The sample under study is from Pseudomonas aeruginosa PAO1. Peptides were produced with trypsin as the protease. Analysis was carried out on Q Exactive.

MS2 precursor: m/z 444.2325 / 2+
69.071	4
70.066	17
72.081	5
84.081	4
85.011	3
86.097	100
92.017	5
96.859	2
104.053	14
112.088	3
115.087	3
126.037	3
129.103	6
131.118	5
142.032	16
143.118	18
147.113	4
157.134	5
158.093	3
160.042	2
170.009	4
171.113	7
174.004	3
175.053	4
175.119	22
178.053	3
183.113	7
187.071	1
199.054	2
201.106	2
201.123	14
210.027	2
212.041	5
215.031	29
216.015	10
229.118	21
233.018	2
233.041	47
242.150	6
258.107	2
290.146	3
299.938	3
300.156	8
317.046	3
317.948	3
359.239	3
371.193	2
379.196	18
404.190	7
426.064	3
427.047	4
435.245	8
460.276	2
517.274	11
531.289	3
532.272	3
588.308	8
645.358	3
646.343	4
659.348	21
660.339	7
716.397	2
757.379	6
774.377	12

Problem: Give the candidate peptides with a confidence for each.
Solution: IDAALNDR
Est. probability: 99%
Other candidates: none in contention

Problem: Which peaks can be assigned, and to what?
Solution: imm(L/I) 86.097; imm(R-NH3) 112.088; y1-NH3 158.093; y1 175.119; internal DA 187.071; a2 201.123; b2 229.118; internal DAA 258.107; y2 290.146; b3 300.156; b4 371.193; y3 404.190; y4 517.274; y5 588.308; y6 659.348; y7 774.377